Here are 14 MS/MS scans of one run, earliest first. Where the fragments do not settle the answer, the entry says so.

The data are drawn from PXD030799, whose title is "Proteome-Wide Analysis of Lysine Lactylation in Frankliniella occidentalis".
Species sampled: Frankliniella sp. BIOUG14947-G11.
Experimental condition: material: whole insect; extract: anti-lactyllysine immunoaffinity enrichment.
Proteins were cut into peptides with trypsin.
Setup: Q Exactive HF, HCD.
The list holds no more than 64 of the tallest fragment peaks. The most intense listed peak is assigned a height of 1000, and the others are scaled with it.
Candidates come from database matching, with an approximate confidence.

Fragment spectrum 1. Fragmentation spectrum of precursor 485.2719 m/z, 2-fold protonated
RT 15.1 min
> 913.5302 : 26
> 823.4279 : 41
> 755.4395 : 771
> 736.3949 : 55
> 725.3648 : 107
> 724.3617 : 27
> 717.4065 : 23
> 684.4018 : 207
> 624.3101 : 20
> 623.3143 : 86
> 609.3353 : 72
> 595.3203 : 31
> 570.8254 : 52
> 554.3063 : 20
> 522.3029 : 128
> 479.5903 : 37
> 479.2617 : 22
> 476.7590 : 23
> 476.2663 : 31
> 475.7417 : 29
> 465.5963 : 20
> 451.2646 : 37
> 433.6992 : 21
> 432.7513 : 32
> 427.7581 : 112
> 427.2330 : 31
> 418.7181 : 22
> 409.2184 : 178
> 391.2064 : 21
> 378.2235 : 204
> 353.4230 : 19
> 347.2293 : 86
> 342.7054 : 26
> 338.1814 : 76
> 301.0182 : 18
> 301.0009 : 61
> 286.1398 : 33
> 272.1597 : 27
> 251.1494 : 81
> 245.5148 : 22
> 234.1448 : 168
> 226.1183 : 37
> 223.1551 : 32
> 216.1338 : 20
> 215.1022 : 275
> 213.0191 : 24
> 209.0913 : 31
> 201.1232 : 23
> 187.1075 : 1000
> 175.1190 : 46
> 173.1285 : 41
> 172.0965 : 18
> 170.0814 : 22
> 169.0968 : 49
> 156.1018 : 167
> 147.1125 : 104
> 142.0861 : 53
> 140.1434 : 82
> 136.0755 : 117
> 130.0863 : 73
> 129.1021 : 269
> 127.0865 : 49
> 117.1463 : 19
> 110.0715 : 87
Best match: DVAK[+72.0211]HISK (high, 90%)
Mods: lactylation on K4
Calculated mass: 968.5291 Da
Cleavages seen: 6 of 7
Fragment matches: 110.0715 is imm(H), 129.1021 is y1-H2O, 130.0863 is y1-NH3, 147.1125 is y1, 173.1285 is IS-CO internal, 187.1075 is a2, 201.1232 is IS internal, 215.1022 is b2, 216.1338 is y2-H2O, 223.1551 is HI-CO internal, 234.1448 is y2, 251.1494 is HI internal, 272.1597 is AK[+72.0211] internal, 286.1398 is b3, 338.1814 is K[+72.0211]H internal, 342.7054 is y5++, 347.2293 is y3, 378.2235 is y6++, 409.2184 is AK[+72.0211]H internal, 427.7581 is y7++, 451.2646 is K[+72.0211]HI internal, 476.2663 is parent-H2O++, 476.7590 is parent-NH3++, 522.3029 is AK[+72.0211]HI internal, 595.3203 is a5, 623.3143 is b5, 684.4018 is y5, 736.3949 is b6, 755.4395 is y6, 823.4279 is b7

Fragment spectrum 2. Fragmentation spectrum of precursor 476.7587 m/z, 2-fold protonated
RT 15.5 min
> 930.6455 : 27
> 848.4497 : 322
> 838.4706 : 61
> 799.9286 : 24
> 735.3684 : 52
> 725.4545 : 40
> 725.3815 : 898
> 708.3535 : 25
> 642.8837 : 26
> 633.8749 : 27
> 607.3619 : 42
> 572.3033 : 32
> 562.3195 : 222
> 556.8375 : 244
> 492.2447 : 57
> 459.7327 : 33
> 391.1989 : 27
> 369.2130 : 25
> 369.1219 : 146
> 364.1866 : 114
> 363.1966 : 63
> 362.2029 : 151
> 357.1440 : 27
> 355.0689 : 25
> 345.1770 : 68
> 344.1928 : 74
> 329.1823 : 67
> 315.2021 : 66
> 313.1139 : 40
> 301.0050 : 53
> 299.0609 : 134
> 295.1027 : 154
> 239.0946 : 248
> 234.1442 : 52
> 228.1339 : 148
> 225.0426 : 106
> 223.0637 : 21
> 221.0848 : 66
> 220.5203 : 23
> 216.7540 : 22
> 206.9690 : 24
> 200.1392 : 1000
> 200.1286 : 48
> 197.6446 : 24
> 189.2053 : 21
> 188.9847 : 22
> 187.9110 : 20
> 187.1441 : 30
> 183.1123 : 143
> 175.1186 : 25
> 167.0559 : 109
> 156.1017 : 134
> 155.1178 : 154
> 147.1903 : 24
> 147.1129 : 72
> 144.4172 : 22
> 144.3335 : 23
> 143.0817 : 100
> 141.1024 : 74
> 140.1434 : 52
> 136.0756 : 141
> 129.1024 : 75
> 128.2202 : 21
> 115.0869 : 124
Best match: NIYK[+72.0211]QSK (high, 90%)
Mods: lactylation on K4
Calculated mass: 951.5025 Da
Cleavages seen: 6 of 6
Fragment matches: 129.1024 is y1-H2O, 136.0756 is imm(Y), 147.1129 is y1, 200.1392 is a2, 228.1339 is b2, 234.1442 is y2, 329.1823 is K[+72.0211]Q internal, 344.1928 is y3-H2O, 345.1770 is y3-NH3, 362.2029 is y3, 363.1966 is y5++, 364.1866 is YK[+72.0211] internal, 391.1989 is b3, 492.2447 is YK[+72.0211]Q internal, 562.3195 is y4, 708.3535 is y5-NH3, 725.3815 is y5, 838.4706 is y6

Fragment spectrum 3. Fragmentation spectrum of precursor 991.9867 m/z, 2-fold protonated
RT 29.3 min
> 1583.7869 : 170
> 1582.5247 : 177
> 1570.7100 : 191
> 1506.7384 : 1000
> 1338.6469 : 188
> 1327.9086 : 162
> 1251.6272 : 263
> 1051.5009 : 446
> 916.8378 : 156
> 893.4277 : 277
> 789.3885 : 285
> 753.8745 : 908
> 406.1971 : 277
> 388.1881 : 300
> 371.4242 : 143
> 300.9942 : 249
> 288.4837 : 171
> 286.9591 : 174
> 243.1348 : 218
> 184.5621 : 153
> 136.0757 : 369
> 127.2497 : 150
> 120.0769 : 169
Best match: ELYAPASK[+72.0211]SASQSQSASAK (low, 40%); else other (low, 60%)
Fragment matches: 136.0757 is imm(Y), 243.1348 is b2, 388.1881 is b3-H2O, 406.1971 is b3, 753.8745 is y15++, 789.3885 is y16++, 893.4277 is y9, 1051.5009 is y11, 1251.6272 is y12, 1338.6469 is y13, 1506.7384 is y15

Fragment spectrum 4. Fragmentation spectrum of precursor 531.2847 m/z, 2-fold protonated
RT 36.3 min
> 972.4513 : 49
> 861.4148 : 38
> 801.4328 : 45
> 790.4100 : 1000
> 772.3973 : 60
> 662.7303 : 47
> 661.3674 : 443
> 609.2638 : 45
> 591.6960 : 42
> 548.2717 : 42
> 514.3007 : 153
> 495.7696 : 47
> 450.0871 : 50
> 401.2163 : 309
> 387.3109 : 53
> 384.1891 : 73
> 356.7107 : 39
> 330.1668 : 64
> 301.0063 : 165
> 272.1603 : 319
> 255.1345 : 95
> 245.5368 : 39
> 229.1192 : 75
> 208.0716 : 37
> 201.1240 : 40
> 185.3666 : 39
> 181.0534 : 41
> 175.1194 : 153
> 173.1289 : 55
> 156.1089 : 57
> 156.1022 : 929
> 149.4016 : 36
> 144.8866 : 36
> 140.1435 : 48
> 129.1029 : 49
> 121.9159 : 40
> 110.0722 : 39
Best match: AK[+72.0211]EFLPER (high, 90%)
Mods: lactylation on K2
Calculated mass: 1060.5553 Da
Cleavages seen: 5 of 7
Fragment matches: 175.1194 is y1, 255.1345 is b2-NH3, 272.1603 is b2, 330.1668 is K[+72.0211]E internal, 384.1891 is y3-NH3, 401.2163 is y3, 495.7696 is y7++, 514.3007 is y4, 548.2717 is b4, 661.3674 is b5, 772.3973 is y6-H2O, 790.4100 is y6

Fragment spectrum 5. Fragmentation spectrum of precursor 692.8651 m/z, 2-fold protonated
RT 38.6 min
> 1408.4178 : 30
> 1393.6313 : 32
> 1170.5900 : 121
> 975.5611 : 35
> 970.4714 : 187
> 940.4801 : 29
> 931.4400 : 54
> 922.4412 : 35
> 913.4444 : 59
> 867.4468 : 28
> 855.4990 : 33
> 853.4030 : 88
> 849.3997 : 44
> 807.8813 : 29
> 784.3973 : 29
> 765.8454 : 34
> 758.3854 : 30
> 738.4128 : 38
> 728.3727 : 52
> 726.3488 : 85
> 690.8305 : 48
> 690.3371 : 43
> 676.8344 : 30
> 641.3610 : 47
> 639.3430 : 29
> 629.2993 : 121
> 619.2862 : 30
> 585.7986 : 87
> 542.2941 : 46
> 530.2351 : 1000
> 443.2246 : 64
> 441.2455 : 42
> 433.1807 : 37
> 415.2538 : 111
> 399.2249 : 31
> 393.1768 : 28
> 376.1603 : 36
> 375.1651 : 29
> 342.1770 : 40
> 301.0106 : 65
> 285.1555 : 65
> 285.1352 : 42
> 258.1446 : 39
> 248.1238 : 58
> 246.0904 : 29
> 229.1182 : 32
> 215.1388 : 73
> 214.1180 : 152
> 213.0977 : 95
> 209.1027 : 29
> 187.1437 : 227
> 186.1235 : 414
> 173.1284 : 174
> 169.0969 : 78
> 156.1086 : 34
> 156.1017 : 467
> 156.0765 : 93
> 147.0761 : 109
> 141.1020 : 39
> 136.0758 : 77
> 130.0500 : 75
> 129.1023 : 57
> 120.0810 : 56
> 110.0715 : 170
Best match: TLK[+72.0211]GGQVVPGYGH (high, 90%)
Mods: lactylation on K3
Calculated mass: 1383.7147 Da
Cleavages seen: 10 of 12
Fragment matches: 110.0715 is imm(H), 136.0758 is imm(Y), 156.0765 is y1, 187.1437 is a2, 213.0977 is y2, 215.1388 is b2, 258.1446 is K[+72.0211]G internal, 285.1555 is GQV internal, 342.1770 is GGQV internal, 375.1651 is PGYG internal, 376.1603 is y3, 415.2538 is b3, 433.1807 is y4, 443.2246 is K[+72.0211]GGQ internal, 530.2351 is y5, 585.7986 is y11++, 629.2993 is y6, 639.3430 is b6-H2O, 728.3727 is y7, 738.4128 is b7-H2O, 855.4990 is b8, 913.4444 is y9, 970.4714 is y10, 1170.5900 is y11

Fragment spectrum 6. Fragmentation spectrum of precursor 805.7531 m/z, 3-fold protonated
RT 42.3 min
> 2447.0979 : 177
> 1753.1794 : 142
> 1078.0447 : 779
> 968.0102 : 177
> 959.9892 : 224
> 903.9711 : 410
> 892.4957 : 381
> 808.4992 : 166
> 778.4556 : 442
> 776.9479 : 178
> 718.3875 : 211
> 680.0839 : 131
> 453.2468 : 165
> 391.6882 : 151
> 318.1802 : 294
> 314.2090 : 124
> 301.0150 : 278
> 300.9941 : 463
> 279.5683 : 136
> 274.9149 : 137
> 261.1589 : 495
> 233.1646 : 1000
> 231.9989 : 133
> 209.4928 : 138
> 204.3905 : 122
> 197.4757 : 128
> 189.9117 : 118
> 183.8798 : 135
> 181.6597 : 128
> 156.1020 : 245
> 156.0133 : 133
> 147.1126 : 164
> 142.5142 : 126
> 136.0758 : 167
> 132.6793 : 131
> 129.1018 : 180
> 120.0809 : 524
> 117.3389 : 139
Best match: FIGYQGSNIAASSQVNPVHAVQK (high, 90%)
Mods: none
Calculated mass: 2414.2343 Da
Cleavages seen: 8 of 22
Fragment matches: 120.0809 is imm(F), 129.1018 is y1-H2O, 136.0758 is imm(Y), 147.1126 is y1, 233.1646 is a2, 261.1589 is b2, 318.1802 is b3, 718.3875 is y14++, 778.4556 is y7, 892.4957 is y8, 903.9711 is y18++, 968.0102 is y19++, 1078.0447 is y21++

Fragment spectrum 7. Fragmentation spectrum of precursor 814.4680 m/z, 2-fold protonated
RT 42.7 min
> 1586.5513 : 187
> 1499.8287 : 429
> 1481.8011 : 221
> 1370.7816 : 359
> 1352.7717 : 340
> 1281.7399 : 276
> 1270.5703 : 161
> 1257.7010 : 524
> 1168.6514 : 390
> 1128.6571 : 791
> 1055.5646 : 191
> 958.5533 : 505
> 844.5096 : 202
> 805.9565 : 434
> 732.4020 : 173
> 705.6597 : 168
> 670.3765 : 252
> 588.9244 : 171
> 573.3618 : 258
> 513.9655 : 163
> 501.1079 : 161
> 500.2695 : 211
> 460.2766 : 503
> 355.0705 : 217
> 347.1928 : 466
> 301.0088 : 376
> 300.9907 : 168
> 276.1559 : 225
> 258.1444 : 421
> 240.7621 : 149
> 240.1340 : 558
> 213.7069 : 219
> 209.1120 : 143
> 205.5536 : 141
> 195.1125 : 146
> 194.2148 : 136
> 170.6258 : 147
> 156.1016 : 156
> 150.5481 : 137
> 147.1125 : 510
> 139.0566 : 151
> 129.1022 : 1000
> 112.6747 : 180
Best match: KELEGLNAK[+72.0211]LLAEK (high, 85%); else other (very low, 15%)
Mods: lactylation on K9
Calculated mass: 1626.9192 Da
Cleavages seen: 11 of 13
Fragment matches: 129.1022 is y1-H2O, 147.1125 is y1, 240.1340 is b2-H2O, 258.1444 is b2, 276.1559 is y2, 347.1928 is y3, 460.2766 is y4, 500.2695 is b4, 573.3618 is y5, 670.3765 is b6, 732.4020 is b13-H2O++, 805.9565 is parent-NH3++, 844.5096 is y7, 958.5533 is y8, 1055.5646 is b9, 1128.6571 is y10, 1168.6514 is b10, 1257.7010 is y11, 1281.7399 is b11, 1352.7717 is b12, 1370.7816 is y12, 1481.8011 is b13, 1499.8287 is y13

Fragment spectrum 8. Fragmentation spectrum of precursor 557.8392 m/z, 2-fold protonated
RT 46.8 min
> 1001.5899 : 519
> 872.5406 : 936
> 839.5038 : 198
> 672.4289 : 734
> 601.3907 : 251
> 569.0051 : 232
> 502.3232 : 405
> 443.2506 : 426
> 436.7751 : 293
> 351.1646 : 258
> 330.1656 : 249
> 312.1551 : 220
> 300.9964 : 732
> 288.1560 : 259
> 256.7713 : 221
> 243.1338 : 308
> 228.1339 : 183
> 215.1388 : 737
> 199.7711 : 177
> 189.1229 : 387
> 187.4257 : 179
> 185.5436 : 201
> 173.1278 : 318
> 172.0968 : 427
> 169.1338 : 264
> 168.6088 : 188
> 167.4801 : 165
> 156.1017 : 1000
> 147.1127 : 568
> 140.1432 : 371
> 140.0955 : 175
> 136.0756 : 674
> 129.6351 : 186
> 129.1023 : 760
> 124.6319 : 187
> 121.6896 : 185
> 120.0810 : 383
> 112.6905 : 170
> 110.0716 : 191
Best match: LEK[+72.0211]AVELLK (high, 90%)
Mods: lactylation on K3
Calculated mass: 1113.6645 Da
Cleavages seen: 6 of 8
Fragment matches: 129.1023 is y1-H2O, 147.1127 is y1, 215.1388 is a2, 243.1338 is b2, 436.7751 is y7++, 443.2506 is b3, 502.3232 is y4, 601.3907 is y5, 672.4289 is y6, 872.5406 is y7, 1001.5899 is y8

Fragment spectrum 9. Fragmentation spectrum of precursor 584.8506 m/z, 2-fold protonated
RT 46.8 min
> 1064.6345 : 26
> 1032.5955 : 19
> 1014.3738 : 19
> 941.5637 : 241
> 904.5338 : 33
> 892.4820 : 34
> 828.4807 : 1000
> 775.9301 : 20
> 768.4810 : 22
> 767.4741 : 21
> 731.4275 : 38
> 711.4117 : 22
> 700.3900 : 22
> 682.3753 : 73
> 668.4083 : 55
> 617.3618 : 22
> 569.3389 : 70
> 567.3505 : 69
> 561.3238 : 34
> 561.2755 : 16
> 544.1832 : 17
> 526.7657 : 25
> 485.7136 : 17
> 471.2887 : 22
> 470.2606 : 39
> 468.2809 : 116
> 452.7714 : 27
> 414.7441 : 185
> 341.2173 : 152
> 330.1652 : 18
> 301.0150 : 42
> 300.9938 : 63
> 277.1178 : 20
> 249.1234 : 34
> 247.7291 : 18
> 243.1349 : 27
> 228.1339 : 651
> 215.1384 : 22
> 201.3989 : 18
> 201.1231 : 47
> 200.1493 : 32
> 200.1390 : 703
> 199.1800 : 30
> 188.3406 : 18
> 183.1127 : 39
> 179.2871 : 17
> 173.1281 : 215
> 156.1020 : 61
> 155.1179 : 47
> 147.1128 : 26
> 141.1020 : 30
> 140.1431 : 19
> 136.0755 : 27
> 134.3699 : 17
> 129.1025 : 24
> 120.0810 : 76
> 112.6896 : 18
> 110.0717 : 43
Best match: NIIPGIK[+72.0211]VDK (moderate, 70%); else other (very low, 30%)
Fragment matches: 129.1025 is y1-H2O, 147.1128 is y1, 200.1390 is a2, 228.1339 is b2, 341.2173 is b3, 414.7441 is y7++, 468.2809 is PGIK[+72.0211] internal, 471.2887 is y8++, 561.3238 is y4, 567.3505 is PGIK[+72.0211]V internal, 682.3753 is PGIK[+72.0211]VD internal, 731.4275 is y6, 828.4807 is y7, 941.5637 is y8

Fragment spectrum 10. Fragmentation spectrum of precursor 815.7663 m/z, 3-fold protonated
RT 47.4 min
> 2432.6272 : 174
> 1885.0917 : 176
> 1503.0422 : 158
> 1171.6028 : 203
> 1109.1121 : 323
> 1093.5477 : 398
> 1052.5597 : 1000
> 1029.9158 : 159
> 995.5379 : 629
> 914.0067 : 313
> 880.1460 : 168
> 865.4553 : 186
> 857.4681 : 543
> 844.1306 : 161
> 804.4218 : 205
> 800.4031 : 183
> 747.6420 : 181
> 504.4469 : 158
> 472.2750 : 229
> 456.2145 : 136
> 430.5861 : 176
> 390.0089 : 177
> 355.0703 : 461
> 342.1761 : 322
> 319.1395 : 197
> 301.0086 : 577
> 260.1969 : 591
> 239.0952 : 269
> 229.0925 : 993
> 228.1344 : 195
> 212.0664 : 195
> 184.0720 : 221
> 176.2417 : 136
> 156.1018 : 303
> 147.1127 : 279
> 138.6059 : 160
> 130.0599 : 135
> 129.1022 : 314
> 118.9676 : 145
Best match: NNINYLGEHLLK[+58.0055]LHQQPDIK (very low, 35%); else other (moderate, 65%)
Fragment matches: 129.1022 is y1-H2O, 147.1127 is y1, 212.0664 is b2-NH3, 228.1344 is NI internal, 229.0925 is b2, 260.1969 is y2, 342.1761 is b3, 456.2145 is b4, 472.2750 is y4, 857.4681 is y14++, 865.4553 is y7, 914.0067 is y15++, 995.5379 is y16++, 1052.5597 is y17++, 1093.5477 is b18++, 1109.1121 is y18++

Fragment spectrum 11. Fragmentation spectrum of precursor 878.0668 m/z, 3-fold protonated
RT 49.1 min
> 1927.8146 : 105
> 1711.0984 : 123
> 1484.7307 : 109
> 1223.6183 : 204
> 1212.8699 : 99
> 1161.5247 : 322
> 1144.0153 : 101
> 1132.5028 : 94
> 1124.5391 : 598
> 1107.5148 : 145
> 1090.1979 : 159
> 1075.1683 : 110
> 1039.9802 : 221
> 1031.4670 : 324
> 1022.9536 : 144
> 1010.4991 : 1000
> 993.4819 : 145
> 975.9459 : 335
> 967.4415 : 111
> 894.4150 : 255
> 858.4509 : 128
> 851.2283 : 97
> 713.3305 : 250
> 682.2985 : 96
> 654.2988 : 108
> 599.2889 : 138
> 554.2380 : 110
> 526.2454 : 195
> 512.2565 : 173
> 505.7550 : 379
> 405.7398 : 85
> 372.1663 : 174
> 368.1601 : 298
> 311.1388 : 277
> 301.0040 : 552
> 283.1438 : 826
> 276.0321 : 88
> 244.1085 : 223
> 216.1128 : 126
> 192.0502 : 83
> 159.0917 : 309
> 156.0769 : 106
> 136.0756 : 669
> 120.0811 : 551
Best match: YFGWQYSSENFVNPK[+72.0211]NSHNNK (high, 90%)
Mods: lactylation on K15
Calculated mass: 2631.1779 Da
Cleavages seen: 12 of 20
Fragment matches: 120.0811 is imm(F), 136.0756 is imm(Y), 159.0917 is imm(W), 216.1128 is GW-CO internal, 244.1085 is GW internal, 283.1438 is a2, 311.1388 is b2, 368.1601 is b3, 372.1663 is GWQ internal, 505.7550 is y8++, 512.2565 is y4, 526.2454 is a4, 554.2380 is b4, 599.2889 is y5, 654.2988 is a5, 682.2985 is b5, 713.3305 is y6, 894.4150 is y15++, 967.4415 is y16-NH3++, 975.9459 is y16++, 993.4819 is y8-NH3, 1010.4991 is y8, 1031.4670 is y17-NH3++, 1039.9802 is y17++, 1107.5148 is y9-NH3, 1124.5391 is y9, 1161.5247 is y19++, 1223.6183 is y10, 1484.7307 is y12

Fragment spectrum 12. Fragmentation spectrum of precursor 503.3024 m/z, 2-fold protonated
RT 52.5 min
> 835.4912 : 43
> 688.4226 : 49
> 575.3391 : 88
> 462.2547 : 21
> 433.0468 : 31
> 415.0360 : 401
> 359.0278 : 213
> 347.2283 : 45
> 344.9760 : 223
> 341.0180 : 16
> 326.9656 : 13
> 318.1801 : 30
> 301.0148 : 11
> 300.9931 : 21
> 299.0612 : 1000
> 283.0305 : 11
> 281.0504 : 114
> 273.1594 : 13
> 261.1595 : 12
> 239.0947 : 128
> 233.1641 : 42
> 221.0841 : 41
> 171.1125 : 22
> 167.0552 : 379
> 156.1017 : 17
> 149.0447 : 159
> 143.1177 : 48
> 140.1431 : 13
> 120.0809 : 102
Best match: GLFIIDK[+72.0211]K (very low, 35%); else other (moderate, 65%)
Fragment matches: 120.0809 is imm(F), 143.1177 is a2, 171.1125 is b2, 318.1801 is b3, 347.2283 is y2, 462.2547 is y3, 575.3391 is y4, 688.4226 is y5, 835.4912 is y6

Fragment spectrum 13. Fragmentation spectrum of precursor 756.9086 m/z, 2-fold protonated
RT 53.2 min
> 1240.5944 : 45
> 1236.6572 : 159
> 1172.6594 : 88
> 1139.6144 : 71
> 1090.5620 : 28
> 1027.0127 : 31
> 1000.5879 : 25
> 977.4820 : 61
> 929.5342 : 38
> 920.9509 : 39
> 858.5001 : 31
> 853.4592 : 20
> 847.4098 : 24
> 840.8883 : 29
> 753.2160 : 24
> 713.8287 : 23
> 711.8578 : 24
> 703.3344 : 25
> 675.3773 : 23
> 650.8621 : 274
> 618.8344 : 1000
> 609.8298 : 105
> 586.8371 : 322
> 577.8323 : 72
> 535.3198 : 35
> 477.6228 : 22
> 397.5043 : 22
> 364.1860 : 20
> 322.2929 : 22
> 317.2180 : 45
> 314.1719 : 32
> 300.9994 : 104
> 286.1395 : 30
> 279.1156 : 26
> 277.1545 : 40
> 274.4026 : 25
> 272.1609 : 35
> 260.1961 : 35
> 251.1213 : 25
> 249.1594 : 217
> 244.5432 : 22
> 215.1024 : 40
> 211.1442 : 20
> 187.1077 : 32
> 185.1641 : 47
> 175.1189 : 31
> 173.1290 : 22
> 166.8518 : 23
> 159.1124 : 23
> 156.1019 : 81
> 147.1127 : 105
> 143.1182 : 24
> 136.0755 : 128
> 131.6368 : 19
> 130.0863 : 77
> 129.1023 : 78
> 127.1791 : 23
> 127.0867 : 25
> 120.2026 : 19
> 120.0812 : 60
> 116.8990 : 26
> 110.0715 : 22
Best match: YIPGTK[+72.0211]M[+15.9949]VFAGLK (moderate, 70%); else other (very low, 30%)
Fragment matches: 120.0812 is imm(F), 129.1023 is y1-H2O, 130.0863 is y1-NH3, 136.0755 is imm(Y), 147.1127 is y1, 211.1442 is IP internal, 249.1594 is a2, 260.1961 is y2, 277.1545 is b2, 317.2180 is y3, 535.3198 is y5, 586.8371 is y11-CH4SO++, 609.8298 is y11-H2O++, 618.8344 is y11++, 675.3773 is y12++, 1139.6144 is y10, 1172.6594 is y11-CH4SO, 1236.6572 is y11

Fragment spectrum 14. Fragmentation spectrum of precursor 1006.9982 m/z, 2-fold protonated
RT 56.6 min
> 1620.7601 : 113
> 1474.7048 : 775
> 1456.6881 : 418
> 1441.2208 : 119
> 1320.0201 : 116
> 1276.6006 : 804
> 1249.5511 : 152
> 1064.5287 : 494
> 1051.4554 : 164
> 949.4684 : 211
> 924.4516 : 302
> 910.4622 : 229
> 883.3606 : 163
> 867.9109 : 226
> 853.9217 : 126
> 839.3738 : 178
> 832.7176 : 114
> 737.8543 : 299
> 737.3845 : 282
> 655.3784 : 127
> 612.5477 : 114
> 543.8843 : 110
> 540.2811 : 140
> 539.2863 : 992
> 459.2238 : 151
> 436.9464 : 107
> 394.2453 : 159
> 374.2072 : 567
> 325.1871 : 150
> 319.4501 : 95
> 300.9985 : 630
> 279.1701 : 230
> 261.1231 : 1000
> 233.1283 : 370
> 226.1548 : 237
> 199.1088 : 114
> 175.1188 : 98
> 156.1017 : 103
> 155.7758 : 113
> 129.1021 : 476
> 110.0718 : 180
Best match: PKPAPK[+72.0211]EEDPDPTPYLF (low, 40%); else other (low, 60%)
Fragment matches: 199.1088 is PT internal, 226.1548 is b2, 233.1283 is PY-CO internal, 261.1231 is PY internal, 279.1701 is y2, 374.2072 is PYL internal, 394.2453 is b4, 459.2238 is PTPY internal, 539.2863 is y4, 737.3845 is y6, 737.8543 is b13++, 867.9109 is b15++, 924.4516 is b16++, 949.4684 is y8, 1064.5287 is b9, 1276.6006 is b11, 1456.6881 is b13-H2O, 1474.7048 is b13